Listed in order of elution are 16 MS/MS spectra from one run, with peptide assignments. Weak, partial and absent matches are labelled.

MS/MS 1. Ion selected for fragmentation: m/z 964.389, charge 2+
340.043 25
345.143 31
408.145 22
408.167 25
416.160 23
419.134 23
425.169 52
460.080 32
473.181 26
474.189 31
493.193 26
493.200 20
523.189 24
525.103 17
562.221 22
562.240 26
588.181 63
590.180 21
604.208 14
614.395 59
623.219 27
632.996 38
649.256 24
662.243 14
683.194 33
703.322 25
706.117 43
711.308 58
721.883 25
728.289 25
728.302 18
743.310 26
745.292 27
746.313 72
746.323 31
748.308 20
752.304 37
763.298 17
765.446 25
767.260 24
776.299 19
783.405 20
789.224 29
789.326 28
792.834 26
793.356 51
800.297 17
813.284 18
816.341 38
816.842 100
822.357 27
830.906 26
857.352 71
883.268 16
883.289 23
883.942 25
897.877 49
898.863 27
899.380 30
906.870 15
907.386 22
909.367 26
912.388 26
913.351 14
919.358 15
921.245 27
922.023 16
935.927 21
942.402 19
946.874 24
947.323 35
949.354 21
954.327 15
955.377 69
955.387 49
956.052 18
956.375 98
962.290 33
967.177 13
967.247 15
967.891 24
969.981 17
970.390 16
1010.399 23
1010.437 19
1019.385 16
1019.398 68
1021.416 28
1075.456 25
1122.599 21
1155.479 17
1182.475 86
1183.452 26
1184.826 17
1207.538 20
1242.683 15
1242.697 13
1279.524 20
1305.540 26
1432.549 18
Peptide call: TNEYDGHTTYPSHQYD
Certainty: secure, 99%
Labelled peaks: b_3 at 345.143, y_3-NH3 at 408.145, y_3 at 425.169, YDGH internal at 473.181, y_4 at 562.221, b_5 at 623.219, y_5 at 649.256, b_6-H2O at 662.243, y_6-H2O at 728.302, b_13-H2O(2+) at 743.310, y_6 at 746.313, b_13(2+) at 752.304, b_7-NH3 at 800.297, b_14(2+) at 816.341, b_15(2+) at 897.877, y_7 at 909.367, p-H2O(2+) at 955.387, y_8 at 1010.437, b_9 at 1019.398, b_10 at 1182.475, b_11 at 1279.524, y_11 at 1305.540

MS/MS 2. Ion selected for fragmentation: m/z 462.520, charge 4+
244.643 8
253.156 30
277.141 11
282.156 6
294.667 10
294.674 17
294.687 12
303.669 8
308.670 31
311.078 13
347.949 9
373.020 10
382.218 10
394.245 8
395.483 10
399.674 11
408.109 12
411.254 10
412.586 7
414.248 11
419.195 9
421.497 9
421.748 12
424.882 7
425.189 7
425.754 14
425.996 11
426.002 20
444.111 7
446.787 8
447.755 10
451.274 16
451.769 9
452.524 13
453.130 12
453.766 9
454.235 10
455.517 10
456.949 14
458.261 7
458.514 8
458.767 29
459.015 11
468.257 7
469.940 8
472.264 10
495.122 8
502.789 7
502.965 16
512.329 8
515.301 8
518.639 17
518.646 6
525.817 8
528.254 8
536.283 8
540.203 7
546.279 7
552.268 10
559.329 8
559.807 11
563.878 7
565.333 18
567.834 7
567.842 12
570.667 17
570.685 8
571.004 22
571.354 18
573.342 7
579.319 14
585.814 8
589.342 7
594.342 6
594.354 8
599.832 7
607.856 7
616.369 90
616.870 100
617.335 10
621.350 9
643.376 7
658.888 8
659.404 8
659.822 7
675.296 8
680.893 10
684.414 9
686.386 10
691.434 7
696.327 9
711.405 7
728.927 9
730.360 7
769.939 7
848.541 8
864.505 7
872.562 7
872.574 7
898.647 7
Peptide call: HRPPQPLKGRTVRASF
Certainty: secure, 99%
Labelled peaks: b_4(2+) at 244.643, b_2-NH3 at 277.141, b_5(2+) at 308.670, y_11(3+) at 411.254, GRTV internal at 414.248, p-NH3(4+) at 458.261, p-NH3(4+) 13C at 458.514, y_9-NH3(2+) at 502.789, y_14(3+) at 518.639, y_10-NH3(2+) at 559.329, y_10(2+) at 567.842, y_15(3+) at 570.667, y_15(3+) 13C at 571.004, y_5 at 579.319, y_11-NH3(2+) at 607.856, y_11(2+) at 616.369, y_11(2+) 13C at 616.870, b_12(2+) at 684.414, y_13(2+) at 728.927

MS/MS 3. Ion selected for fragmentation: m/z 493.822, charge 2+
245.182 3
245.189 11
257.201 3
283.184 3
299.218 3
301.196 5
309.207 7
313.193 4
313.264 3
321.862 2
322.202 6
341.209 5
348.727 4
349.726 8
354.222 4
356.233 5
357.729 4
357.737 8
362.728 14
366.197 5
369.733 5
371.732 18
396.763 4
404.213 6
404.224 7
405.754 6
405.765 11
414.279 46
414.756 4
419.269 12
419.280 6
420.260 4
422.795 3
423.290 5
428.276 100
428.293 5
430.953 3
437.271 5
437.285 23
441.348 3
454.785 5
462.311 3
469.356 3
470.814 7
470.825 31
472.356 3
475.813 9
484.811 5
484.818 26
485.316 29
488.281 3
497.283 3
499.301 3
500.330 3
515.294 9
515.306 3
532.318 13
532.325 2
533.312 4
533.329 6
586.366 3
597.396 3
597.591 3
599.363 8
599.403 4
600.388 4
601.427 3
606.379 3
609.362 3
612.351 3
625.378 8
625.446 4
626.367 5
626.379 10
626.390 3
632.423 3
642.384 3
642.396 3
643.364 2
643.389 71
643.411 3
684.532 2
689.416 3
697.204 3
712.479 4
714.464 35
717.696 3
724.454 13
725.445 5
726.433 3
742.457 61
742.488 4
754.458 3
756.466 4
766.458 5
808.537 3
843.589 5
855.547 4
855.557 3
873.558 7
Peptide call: [+42.0106]-TSRKKVLL
Certainty: secure, 98%
Labelled peaks: y_2 at 245.189, KK internal at 257.201, b_5-H2O(2+) at 313.193, b_5(2+) at 322.202, b_6-H2O(2+) at 362.728, b_6(2+) at 371.732, b_7-H2O(2+) at 419.269, b_7(2+) at 428.276, y_4 at 472.356, p-H2O(2+) at 484.818, p-NH3(2+) at 485.316, b_4-H2O at 497.283, SRKK internal at 500.330, b_4 at 515.294, b_5-H2O at 625.378, b_5-NH3 at 626.367, b_5 at 643.389, a_6 at 714.464, b_6-H2O at 724.454, b_6-NH3 at 725.445, b_6 at 742.457, y_7 at 843.589, b_7 at 855.547

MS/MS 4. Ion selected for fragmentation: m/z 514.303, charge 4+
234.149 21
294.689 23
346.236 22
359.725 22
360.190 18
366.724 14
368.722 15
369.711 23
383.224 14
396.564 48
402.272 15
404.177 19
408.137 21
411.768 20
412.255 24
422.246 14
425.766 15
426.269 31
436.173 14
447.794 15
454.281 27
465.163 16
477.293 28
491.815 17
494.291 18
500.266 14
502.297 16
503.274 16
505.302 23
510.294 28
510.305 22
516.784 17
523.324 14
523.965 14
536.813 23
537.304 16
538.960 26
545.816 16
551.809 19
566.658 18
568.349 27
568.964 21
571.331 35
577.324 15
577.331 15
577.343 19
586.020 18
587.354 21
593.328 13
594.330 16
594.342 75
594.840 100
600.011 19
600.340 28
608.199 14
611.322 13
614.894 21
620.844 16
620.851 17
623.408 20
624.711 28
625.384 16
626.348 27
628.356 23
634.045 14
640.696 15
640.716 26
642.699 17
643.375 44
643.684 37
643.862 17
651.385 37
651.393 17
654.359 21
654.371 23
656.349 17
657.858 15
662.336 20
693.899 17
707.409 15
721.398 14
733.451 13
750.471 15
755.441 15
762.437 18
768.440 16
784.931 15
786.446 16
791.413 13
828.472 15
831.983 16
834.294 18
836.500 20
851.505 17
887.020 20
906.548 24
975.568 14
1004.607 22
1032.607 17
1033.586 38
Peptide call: KKTKHMLPSGFRKFLVH
Certainty: secure, 99%
Labelled peaks: b_6-H2O(2+) at 368.722, y_10(3+) at 396.564, y_8(2+) at 502.297, y_9-H2O(2+) at 536.813, y_9-NH3(2+) at 537.304, y_9(2+) at 545.816, y_10(2+) at 594.342, y_10(2+) 13C at 594.840, y_15(3+) at 600.011, b_5 at 623.408, b_11(2+) at 628.356, y_16(3+) at 642.699, y_12-H2O(2+) at 707.409, y_13(2+) at 784.931, b_9-H2O at 1033.586

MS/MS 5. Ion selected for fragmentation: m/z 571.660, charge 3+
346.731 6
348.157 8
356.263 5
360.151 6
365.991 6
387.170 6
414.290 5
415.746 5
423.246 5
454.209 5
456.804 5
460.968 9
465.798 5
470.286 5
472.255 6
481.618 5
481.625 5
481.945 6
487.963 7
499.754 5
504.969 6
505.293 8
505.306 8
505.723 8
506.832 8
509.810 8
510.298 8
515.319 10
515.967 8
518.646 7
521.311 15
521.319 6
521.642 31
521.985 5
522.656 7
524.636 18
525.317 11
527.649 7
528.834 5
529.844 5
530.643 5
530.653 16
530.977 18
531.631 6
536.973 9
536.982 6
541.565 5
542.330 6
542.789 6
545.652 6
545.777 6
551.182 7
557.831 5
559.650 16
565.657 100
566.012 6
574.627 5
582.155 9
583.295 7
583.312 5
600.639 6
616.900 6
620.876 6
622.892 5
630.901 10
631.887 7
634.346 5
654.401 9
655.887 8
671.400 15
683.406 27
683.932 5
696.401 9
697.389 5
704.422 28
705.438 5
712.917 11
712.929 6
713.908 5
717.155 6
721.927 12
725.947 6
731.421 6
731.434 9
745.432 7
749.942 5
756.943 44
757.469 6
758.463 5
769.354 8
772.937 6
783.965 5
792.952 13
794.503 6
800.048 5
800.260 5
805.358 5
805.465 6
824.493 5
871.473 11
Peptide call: EAFGKVKEKLKTTFS
Certainty: probable, 90%
Labelled peaks: b_3 at 348.157, b_4-H2O at 387.170, y_13(3+) at 504.969, y_13(3+) 13C at 505.306, p-H2O(3+) at 565.657, y_5 at 583.312, b_11-H2O(2+) at 620.876, b_12-H2O(2+) at 671.400, y_12(2+) at 683.406, y_6 at 696.401, b_13-H2O(2+) at 721.927, y_13(2+) at 756.943, y_14-NH3(2+) at 783.965, y_7 at 824.493, b_8-H2O at 871.473

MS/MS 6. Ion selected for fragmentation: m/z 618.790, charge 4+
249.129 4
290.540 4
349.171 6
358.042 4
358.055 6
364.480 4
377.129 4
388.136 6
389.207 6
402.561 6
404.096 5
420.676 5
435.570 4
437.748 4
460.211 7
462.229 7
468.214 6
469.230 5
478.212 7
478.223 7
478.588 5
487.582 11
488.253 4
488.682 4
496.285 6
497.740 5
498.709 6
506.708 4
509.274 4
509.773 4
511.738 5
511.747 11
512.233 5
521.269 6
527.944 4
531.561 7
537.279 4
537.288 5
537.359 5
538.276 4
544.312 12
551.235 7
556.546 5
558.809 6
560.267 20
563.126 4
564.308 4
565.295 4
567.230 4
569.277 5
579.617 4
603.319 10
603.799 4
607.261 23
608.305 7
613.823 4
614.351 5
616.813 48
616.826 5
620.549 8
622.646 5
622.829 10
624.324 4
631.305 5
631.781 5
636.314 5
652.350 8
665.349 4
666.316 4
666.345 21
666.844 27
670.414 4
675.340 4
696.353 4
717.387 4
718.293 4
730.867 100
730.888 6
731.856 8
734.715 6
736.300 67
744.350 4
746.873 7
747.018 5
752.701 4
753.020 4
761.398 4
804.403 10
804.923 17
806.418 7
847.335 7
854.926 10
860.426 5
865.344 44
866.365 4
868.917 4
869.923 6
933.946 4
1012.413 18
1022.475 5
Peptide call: SEGAQANRHAPLVEFEEEESDK
Certainty: secure, 99%
Labelled peaks: y_3 at 349.171, EEE internal at 388.136, y_4-H2O at 460.211, y_4 at 478.212, b_14(3+) at 487.582, y_8(2+) at 506.708, b_10(2+) at 511.738, b_11(2+) at 560.267, b_16(3+) at 579.617, y_5 at 607.261, b_12-NH3(2+) at 608.305, b_12(2+) at 616.813, b_13(2+) at 666.345, b_13(2+) 13C at 666.844, y_6-H2O at 718.293, b_14(2+) at 730.867, y_6 at 736.300, y_20(3+) at 752.701, b_15(2+) at 804.403, y_7-H2O at 847.335, y_7 at 865.344, b_16(2+) at 868.917, y_8 at 1012.413, b_10 at 1022.475

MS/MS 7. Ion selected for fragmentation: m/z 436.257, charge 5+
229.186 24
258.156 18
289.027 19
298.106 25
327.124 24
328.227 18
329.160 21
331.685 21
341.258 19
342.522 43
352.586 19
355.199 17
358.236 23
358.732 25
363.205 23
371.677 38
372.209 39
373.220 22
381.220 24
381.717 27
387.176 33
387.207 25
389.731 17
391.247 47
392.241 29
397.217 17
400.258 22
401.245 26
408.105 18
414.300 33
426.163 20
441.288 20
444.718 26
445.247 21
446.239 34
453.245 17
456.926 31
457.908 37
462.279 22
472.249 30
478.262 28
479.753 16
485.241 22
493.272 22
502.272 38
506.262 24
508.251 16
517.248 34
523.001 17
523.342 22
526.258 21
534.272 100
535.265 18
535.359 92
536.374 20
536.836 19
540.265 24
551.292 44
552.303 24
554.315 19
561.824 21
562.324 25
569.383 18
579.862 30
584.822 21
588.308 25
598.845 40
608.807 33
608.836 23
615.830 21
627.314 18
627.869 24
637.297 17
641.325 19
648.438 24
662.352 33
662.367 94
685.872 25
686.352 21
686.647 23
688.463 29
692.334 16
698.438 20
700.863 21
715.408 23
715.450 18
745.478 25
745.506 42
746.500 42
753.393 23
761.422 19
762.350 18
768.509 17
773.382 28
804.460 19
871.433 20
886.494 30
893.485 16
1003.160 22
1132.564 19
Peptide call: RVYDKVQNEAKTPLKKFL
Certainty: secure, 99%
Labelled peaks: b_5(2+) at 331.685, b_6-H2O(2+) at 372.209, b_6(2+) at 381.220, a_3 at 391.247, y_10(3+) at 392.241, b_7(2+) at 445.247, b_12(3+) at 478.262, b_8-H2O(2+) at 493.272, b_8(2+) at 502.272, VYDK internal at 506.262, b_4-NH3 at 517.248, y_9(2+) at 523.342, b_4 at 534.272, y_4 at 535.359, y_5 at 648.438, b_5 at 662.367, y_6 at 745.506, b_6 at 761.422, b_9 at 1132.564

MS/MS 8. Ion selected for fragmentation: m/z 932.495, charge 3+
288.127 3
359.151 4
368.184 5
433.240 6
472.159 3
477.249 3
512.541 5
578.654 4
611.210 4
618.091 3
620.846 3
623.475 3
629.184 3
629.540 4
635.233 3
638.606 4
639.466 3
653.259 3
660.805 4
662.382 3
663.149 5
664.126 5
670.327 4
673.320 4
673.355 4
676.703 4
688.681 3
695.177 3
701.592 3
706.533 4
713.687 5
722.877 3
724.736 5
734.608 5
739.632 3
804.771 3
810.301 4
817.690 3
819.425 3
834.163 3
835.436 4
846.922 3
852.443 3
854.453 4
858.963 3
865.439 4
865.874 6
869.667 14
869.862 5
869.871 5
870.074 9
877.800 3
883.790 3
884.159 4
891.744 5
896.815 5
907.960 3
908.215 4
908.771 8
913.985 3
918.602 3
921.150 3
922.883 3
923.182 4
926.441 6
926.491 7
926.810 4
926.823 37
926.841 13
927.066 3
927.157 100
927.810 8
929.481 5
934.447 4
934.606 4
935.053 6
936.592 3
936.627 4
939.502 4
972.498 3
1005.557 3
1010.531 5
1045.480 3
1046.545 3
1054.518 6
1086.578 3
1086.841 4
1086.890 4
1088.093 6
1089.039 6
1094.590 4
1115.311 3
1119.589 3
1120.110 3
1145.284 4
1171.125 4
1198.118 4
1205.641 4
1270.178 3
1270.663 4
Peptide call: QKEATTEQQLRELFEKQKFKSAQ
Certainty: uncertain, 60%
Labelled peaks: y_4 at 433.240, y_10(2+) at 620.846, y_7-NH3 at 819.425, b_15-NH3(2+) at 907.960, p-H2O(3+) at 926.491, p-NH3(3+) at 926.823, p-NH3(3+) 13C at 927.157, y_18(2+) at 1119.589, y_20(2+) at 1205.641, y_21(2+) at 1270.178

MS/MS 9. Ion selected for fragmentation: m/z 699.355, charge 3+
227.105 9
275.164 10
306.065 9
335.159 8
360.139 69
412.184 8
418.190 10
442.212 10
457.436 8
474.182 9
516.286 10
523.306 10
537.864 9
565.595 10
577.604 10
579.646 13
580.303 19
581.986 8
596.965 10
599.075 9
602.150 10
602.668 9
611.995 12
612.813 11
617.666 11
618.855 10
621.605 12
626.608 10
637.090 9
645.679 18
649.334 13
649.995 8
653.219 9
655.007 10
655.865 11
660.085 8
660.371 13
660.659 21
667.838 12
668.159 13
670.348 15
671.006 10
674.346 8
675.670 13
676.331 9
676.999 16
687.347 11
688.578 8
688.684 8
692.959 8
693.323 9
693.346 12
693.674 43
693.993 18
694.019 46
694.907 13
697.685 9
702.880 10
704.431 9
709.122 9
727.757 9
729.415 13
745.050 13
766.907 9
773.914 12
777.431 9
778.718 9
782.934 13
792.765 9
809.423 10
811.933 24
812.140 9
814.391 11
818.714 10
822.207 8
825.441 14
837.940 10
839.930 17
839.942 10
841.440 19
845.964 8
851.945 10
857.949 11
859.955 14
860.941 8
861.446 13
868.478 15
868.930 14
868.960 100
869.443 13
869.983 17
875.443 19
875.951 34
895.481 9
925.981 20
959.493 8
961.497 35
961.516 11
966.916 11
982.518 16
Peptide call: SSATAFQRITNKVFANPED
Certainty: probable, 90%
Labelled peaks: y_3 at 360.139, ANPE internal at 412.184, b_5 at 418.190, y_4 at 474.182, b_11-H2O(2+) at 580.303, b_7 at 693.323, p-H2O(3+) at 693.346, p-NH3(3+) at 693.674, b_13(2+) at 702.880, b_15(2+) at 811.933, y_14(2+) at 839.930, b_16-H2O(2+) at 859.955, b_16(2+) at 868.960, y_15(2+) at 875.443, y_15(2+) 13C at 875.951, y_16(2+) at 925.981, y_17(2+) at 961.497

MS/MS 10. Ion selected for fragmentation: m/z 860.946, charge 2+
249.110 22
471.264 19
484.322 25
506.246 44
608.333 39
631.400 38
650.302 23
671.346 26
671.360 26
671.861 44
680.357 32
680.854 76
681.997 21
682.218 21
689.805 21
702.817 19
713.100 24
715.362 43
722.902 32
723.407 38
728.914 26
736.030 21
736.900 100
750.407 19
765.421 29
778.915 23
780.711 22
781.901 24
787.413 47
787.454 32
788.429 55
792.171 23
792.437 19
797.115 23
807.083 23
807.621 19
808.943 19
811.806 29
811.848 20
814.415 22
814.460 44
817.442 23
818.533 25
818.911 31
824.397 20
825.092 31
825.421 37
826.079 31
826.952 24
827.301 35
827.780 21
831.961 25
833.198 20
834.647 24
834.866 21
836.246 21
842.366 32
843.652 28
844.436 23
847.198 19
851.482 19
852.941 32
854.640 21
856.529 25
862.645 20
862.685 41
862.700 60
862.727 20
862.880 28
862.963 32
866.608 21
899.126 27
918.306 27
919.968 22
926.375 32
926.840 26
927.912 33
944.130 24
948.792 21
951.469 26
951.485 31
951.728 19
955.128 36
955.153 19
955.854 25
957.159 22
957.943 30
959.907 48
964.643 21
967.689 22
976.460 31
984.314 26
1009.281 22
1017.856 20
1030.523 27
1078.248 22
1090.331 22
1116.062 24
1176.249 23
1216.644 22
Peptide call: ITRIFNNGADLSGITE
Certainty: probable, 90%
Labelled peaks: y_2 at 249.110, b_4 at 484.322, y_5 at 506.246, b_11(2+) at 608.333, b_5 at 631.400, b_13-H2O(2+) at 671.346, b_13(2+) at 680.357, b_14(2+) at 736.900, b_15-NH3(2+) at 778.915, b_15(2+) at 787.413, y_10 at 976.460

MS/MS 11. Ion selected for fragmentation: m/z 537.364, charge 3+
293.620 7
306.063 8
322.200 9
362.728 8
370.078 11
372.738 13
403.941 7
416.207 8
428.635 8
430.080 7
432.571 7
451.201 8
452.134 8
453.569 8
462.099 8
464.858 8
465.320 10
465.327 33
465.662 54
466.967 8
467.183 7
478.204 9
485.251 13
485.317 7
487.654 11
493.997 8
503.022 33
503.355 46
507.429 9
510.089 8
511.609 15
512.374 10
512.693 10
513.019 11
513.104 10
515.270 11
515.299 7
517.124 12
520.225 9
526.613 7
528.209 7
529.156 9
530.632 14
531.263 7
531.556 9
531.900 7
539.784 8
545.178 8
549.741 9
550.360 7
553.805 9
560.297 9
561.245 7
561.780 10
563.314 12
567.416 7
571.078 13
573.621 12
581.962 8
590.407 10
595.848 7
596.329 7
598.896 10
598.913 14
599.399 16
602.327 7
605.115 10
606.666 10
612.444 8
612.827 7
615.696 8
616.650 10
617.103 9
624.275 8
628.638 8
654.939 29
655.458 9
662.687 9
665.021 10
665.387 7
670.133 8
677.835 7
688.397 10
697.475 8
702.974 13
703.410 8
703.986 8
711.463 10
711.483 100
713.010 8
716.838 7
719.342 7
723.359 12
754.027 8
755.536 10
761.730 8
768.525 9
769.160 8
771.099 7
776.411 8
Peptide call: [+42.0106]-TSRKKVLLKVIILG
Certainty: probable, 90%
Labelled peaks: b_5(2+) at 322.200, b_6-H2O(2+) at 362.728, b_4 at 515.299, y_11(2+) at 612.444, b_11(2+) at 654.939, b_12-NH3(2+) at 702.974, b_12(2+) at 711.483, y_7 at 755.536

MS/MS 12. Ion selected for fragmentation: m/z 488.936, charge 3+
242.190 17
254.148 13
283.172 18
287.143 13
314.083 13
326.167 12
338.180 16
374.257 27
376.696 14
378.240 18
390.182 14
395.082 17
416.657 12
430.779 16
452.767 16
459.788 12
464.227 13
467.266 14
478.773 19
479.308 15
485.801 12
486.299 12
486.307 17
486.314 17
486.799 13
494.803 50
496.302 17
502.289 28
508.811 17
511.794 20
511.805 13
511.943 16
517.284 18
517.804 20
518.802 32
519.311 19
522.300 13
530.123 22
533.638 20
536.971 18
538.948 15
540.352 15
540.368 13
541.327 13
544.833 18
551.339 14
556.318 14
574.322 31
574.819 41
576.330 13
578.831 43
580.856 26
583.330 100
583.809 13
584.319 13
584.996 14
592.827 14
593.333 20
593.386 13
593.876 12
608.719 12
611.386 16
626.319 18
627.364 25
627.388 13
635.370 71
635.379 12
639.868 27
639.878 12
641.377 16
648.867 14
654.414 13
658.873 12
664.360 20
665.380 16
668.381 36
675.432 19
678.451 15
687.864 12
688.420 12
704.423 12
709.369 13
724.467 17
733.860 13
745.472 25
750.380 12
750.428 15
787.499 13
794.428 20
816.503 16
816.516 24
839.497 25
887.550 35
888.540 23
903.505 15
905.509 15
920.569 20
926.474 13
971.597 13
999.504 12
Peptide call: EGLEAARLKAYLM
Certainty: probable, 90%
Labelled peaks: b_10-NH3(2+) at 511.794, y_9(2+) at 518.802, y_10-H2O(2+) at 574.322, y_10-NH3(2+) at 574.819, y_10(2+) at 583.330, b_11-H2O(2+) at 592.827, y_11(2+) at 639.868, y_12(2+) at 668.381, b_7-H2O at 709.369

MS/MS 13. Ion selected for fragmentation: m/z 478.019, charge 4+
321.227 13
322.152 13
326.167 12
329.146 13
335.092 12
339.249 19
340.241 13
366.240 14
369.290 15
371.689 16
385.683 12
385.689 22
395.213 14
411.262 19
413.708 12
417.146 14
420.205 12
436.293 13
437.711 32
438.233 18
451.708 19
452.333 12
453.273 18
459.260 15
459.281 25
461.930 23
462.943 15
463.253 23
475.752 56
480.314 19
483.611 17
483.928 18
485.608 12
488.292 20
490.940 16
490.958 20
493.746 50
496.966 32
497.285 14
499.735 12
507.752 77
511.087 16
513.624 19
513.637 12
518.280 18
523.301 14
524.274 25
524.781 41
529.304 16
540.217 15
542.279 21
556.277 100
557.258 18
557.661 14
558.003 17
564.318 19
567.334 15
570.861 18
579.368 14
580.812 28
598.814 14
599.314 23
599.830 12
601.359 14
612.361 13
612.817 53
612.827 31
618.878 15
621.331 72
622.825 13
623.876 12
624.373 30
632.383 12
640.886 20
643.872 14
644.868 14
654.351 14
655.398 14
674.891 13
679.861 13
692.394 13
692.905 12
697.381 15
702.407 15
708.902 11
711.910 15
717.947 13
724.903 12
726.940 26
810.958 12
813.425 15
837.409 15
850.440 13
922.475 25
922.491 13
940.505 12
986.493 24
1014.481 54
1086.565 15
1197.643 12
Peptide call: HM[+15.9949]ESRIMIPLKISPLQ
Certainty: favoured, 65%
Labelled peaks: b_5(2+) at 329.146, b_6(2+) at 385.683, b_8(2+) at 507.752, b_13(3+) at 518.280, b_9(2+) at 556.277, b_10(2+) at 612.817, b_12-NH3(2+) at 724.903, b_7-CH4SO at 837.409, a_8 at 986.493, b_8 at 1014.481

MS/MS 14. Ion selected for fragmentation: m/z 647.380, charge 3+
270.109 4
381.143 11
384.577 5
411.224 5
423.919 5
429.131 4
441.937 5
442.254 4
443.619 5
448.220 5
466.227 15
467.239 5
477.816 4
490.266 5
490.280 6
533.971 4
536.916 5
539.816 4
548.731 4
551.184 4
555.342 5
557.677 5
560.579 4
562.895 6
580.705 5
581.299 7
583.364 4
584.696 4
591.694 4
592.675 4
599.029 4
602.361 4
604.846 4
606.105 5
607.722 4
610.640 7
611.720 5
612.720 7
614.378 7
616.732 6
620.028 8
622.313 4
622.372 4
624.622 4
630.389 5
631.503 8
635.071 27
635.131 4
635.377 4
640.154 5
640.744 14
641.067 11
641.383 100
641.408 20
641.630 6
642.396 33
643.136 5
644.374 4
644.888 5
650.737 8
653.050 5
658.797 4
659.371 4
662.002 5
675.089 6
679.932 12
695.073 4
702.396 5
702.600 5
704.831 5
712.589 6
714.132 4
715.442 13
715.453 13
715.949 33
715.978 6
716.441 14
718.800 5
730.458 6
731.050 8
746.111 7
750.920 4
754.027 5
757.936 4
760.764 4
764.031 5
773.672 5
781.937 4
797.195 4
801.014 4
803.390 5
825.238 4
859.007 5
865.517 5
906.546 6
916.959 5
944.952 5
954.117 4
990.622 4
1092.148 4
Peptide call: QPDGIAVVGIFLKIGREK
Certainty: probable, 90%
Labelled peaks: PDG internal at 270.109, b_4-NH3 at 381.143, y_5 at 602.361, y_11(2+) at 630.389, p-H2O(3+) at 641.383, y_12(2+) at 679.932, y_13(2+) at 715.453, y_6 at 730.458, y_17(2+) at 906.546, y_8 at 990.622

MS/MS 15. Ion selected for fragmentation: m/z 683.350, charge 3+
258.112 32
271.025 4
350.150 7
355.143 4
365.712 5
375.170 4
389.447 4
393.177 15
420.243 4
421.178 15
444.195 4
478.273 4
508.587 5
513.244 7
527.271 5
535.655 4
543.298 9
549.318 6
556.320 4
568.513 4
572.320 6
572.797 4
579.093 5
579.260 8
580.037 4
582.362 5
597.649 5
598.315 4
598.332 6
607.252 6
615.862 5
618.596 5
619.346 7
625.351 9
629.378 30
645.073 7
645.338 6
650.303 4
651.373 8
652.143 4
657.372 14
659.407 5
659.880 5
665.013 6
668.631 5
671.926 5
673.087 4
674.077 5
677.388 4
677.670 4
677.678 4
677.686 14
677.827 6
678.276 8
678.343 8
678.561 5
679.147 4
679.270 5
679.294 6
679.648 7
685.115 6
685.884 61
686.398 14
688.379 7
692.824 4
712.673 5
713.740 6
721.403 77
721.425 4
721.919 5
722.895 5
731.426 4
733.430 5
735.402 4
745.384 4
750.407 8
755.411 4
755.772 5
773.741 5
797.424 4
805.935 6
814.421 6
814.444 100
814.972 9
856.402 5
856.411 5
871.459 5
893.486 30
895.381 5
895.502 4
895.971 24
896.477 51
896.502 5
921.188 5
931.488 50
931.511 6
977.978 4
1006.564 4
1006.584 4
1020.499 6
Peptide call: GEAYWAGGLHLYTPLPFR
Certainty: secure, 99%
Labelled peaks: b_3 at 258.112, YW internal at 350.150, y_6(2+) at 365.712, a_4 at 393.177, b_4 at 421.178, y_9(2+) at 572.320, a_5 at 579.260, y_15(3+) at 597.649, b_5 at 607.252, y_5 at 629.378, y_11(2+) at 657.372, p-NH3(3+) at 677.678, y_12(2+) at 685.884, y_13(2+) at 721.403, y_14-NH3(2+) at 805.935, y_14(2+) at 814.444, y_7 at 893.486, y_15(2+) at 895.971, y_15(2+) 13C at 896.477, y_16(2+) at 931.488, y_8 at 1006.564

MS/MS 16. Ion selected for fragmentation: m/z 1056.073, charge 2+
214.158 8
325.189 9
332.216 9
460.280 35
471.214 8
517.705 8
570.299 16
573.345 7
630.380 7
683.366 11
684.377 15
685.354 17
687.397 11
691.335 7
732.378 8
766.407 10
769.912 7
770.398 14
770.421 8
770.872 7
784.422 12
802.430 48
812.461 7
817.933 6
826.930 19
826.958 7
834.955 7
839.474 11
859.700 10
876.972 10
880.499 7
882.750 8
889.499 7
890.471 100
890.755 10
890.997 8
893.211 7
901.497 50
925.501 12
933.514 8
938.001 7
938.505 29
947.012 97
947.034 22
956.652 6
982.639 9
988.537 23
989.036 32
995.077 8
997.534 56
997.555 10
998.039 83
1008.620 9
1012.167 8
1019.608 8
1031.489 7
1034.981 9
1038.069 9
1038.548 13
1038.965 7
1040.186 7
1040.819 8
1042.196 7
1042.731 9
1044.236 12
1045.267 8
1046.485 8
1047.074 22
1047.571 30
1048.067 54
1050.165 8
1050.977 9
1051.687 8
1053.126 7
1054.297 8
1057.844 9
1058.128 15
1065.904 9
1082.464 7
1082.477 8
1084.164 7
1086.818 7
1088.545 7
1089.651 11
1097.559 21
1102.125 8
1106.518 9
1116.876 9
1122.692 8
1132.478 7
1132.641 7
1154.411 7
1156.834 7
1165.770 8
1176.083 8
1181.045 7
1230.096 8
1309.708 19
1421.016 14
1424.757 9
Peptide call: ESPYITGHVLIVDGGLQLTV
Certainty: secure, 98%
Labelled peaks: y_3 at 332.216, y_4 at 460.280, y_6 at 630.380, y_7 at 687.397, b_6 at 691.335, b_14-H2O(2+) at 732.378, y_8-H2O at 784.422, y_8 at 802.430, b_17(2+) at 890.471, y_17-NH3(2+) at 890.997, y_9 at 901.497, b_18-H2O(2+) at 938.001, b_18-NH3(2+) at 938.505, b_18(2+) at 947.012, b_19-H2O(2+) at 988.537, b_19-NH3(2+) at 989.036, b_19(2+) at 997.534, y_10-NH3 at 997.555, b_19(2+) 13C at 998.039, p-H2O(2+) at 1047.074, p-NH3(2+) at 1047.571, p-NH3(2+) 13C at 1048.067, b_10 at 1097.559, b_12 at 1309.708, b_13 at 1424.757

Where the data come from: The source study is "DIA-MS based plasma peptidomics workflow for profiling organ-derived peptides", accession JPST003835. Species of origin: Mus musculus. The study builds a DIA-MS peptidomics workflow for mouse plasma, using organ-derived peptides to make empirical spectral libraries. Peptide extracts from plasma and eleven organs were acquired by DDA and DIA, used to build libraries, and then applied to plasma DIA data. Recorded for this sample: material: liver; extract: endogenous peptide extract. No protease digestion was performed before the peptides were measured. Spectrometer: timsTOF HT.